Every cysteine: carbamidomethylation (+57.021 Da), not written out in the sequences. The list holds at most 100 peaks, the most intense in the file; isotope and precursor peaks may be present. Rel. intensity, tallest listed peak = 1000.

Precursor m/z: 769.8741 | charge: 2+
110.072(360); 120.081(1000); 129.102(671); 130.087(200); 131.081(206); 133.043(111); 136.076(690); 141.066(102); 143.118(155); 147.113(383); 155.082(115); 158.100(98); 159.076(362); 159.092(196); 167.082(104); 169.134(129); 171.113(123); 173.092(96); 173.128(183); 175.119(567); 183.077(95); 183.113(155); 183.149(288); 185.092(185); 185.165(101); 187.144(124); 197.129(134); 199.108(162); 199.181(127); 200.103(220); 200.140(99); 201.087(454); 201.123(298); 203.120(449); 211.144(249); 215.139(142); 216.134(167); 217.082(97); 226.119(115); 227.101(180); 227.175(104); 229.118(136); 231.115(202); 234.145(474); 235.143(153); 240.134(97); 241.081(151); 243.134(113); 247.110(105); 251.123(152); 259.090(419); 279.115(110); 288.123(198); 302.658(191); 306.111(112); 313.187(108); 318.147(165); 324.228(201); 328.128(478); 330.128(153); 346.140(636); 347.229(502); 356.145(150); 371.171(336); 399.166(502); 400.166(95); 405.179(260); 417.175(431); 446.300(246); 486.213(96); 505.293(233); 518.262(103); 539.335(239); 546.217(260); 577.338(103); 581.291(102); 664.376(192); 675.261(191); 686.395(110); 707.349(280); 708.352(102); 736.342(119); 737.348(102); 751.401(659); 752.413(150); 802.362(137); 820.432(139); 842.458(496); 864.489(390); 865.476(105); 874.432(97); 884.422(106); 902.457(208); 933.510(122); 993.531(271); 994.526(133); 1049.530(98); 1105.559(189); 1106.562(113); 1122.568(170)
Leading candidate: [-17.0265]-QFSAEEISSMVLSK
Chance of being right: 99%
Other candidates: none in contention
Mods: cyclisation to pyroglutamate on the N-terminus
Molecular formula: C67H107N15O24S
Calculated monoisotopic mass: 1537.7334 Da
Precursor mass error: +0.2 ppm
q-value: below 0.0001
From protein: Heat shock 70 kDa protein 4 (EmuJ_001085400, A0A068YEZ5)
Location: 113-126
Protein's organism: Echinococcus multilocularis
Precursor neutral mass: 1537.734 Da
Fragment annotation:
y1+: 147.11
y2+: 234.15
y3+: 347.23
y4+: 446.30
y5+: 577.34
y6+: 664.38
y7+: 751.40
y8+: 864.49
y9+: 993.53
y10+: 1122.57
b3+: 346.14
b4+: 417.18
b5+: 546.22
b6+: 675.26
y1-H2O+: 129.10
y1-NH3+: 130.09
y2-H2O+: 216.13
b3-H2O+: 328.13
b4-H2O+: 399.17
a2+: 231.12
a3+: 318.15
internal SSM: 306.11
internal AEE: 330.13
internal SSMV: 405.18
Imm-F: 120.08
b4-H2O+ iso1: 400.17

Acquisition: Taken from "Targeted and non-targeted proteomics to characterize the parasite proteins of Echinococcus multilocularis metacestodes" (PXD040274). In terms of species, the sample is from Echinococcus multilocularis. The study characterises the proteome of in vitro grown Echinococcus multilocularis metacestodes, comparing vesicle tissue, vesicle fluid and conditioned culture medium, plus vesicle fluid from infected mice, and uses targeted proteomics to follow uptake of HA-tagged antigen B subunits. Experimental condition: material: metacestode vesicle tissue; method: nanoLC C18, Q Exactive, data-dependent label-free. Protein digestion was performed with trypsin. The fragments were produced by HCD.